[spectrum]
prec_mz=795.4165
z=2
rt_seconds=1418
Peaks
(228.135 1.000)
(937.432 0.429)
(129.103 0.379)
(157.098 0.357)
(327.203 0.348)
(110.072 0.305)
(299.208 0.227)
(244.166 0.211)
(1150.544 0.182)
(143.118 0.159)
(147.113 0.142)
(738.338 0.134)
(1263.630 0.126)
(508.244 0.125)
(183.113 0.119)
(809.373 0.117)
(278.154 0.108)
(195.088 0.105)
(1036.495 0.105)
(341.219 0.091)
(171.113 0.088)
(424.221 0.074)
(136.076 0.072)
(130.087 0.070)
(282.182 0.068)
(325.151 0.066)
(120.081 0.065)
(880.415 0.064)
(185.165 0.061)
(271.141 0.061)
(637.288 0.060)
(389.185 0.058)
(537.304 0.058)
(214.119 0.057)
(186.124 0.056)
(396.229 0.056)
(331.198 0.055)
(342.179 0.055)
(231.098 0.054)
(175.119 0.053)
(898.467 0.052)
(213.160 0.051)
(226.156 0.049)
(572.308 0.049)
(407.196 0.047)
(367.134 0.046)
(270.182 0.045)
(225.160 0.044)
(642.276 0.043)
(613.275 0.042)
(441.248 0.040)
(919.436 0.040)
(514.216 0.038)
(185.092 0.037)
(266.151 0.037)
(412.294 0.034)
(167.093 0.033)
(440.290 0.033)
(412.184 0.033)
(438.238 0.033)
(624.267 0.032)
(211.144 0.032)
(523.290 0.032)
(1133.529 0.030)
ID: GVAVINVGAATETEMK
Estimated confidence: confident, 99%
Mods: none
Chemical formula: C67H116N18O24S
Theoretical neutral mass: 1588.8131 Da
Precursor error: +3.4 ppm
Intensity explained: 70%
Backbone bonds with an ion: 14 of 15
Organism: Nitrospira moscoviensis
Termini: one end was not made by the enzyme
Marked peaks: {"b3": 228.135, "y9": 937.432, "a2": 129.103, "b2": 157.098, "b4": 327.203, "a4": 299.208, "y11": 1150.544, "internal-VA-CO": 143.118, "y1": 147.113, "y6": 738.338, "y12": 1263.630, "y4": 508.244, "y7": 809.373, "y2": 278.154, "y10": 1036.495, "internal-VA": 171.113, "y1-NH3": 130.087, "y8": 880.415, "internal-VI-CO": 185.165, "internal-NVG": 271.141, "y5": 637.288, "y3-H2O": 389.185, "b6-NH3": 537.304, "internal-NV": 214.119, "internal-NV-CO": 186.124, "internal-NVGA": 342.179, "internal-TE": 231.098, "internal-VI": 213.160, "y3": 407.196, "internal-VAV": 270.182, "a5": 412.294, "b5": 440.290}

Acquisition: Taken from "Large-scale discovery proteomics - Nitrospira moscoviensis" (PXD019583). Taxon: Nitrospira moscoviensis. Experimental condition: strain: M-1; genome: NZ_CP011801.1; material: cells; medium: NOB mineral salts medium with nitrite; setting: membrane bioreactor, steady state; extract: membrane protein fraction (DDM solubilised). The protease here was trypsin. Mass spectrometer used: Q Exactive.